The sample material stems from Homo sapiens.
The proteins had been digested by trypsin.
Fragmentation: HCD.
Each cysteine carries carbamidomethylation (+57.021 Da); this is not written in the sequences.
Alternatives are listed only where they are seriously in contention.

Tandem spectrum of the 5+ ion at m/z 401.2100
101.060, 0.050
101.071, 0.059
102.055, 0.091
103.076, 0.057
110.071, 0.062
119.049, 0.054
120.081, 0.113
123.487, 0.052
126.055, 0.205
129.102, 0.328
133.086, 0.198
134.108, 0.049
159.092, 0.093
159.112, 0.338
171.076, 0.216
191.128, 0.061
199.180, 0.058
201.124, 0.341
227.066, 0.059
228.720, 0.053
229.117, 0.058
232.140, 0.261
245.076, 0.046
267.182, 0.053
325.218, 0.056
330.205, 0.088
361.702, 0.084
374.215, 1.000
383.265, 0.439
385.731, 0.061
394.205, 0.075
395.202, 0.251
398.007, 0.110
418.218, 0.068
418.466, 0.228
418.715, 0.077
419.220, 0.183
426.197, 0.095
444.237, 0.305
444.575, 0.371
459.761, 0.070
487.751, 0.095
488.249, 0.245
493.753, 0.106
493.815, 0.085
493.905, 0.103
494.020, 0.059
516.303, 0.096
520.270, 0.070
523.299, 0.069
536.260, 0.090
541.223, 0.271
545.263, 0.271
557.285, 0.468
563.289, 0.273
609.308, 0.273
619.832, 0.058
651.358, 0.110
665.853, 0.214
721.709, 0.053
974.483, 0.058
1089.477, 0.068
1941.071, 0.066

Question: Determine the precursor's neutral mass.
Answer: Result 2001.014 Da; calc: (m/z − 1.00728) × 5.

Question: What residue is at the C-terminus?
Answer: The residue is arginine (R).

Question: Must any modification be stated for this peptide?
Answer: No reportable modification.

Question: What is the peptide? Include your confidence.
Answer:
#1 QSVEDILKDHWQKYGR	99%

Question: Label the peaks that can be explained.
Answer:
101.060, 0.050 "?"
101.071, 0.059 "a1"
102.055, 0.091 "imm E"
103.076, 0.057 "?"
110.071, 0.062 "imm H"
119.049, 0.054 "?"
120.081, 0.113 "?"
123.487, 0.052 "?"
126.055, 0.205 "?"
129.102, 0.328 "?"
133.086, 0.198 "?"
134.108, 0.049 "?"
159.092, 0.093 "imm W"
159.112, 0.338 "?"
171.076, 0.216 "?"
191.128, 0.061 "?"
199.180, 0.058 "?"
201.124, 0.341 "?"
227.066, 0.059 "?"
228.720, 0.053 "?"
229.117, 0.058 "?"
232.140, 0.261 "y2"
245.076, 0.046 "?"
267.182, 0.053 "?"
325.218, 0.056 "?"
330.205, 0.088 "?"
361.702, 0.084 "?"
374.215, 1.000 "?"
383.265, 0.439 "?"
385.731, 0.061 "?"
394.205, 0.075 "?"
395.202, 0.251 "y3"
398.007, 0.110 "?"
418.218, 0.068 "?"
418.466, 0.228 "?"
418.715, 0.077 "?"
419.220, 0.183 "y6^2+"
426.197, 0.095 "b4-H2O"
444.237, 0.305 "y10^3+"
444.575, 0.371 "y10^3+ isotope"
459.761, 0.070 "?"
487.751, 0.095 "y7^2+"
488.249, 0.245 "?"
493.753, 0.106 "?"
493.815, 0.085 "?"
493.905, 0.103 "b12^3+"
494.020, 0.059 "?"
516.303, 0.096 "?"
520.270, 0.070 "y12^3+"
523.299, 0.069 "y4"
536.260, 0.090 "y8-H2O^2+"
541.223, 0.271 "b5-H2O"
545.263, 0.271 "y8^2+"
557.285, 0.468 "?"
563.289, 0.273 "y13^3+"
609.308, 0.273 "y9^2+"
619.832, 0.058 "?"
651.358, 0.110 "y5"
665.853, 0.214 "y10^2+"
721.709, 0.053 "?"
974.483, 0.058 "y7"
1089.477, 0.068 "?"
1941.071, 0.066 "?"

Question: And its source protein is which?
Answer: Phosphoglucomutase-1 (PGM1, P36871), residues 407 to 422.

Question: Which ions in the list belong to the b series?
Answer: b12.

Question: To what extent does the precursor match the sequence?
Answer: +3.4 ppm, based on a calculated m/z of 401.2086.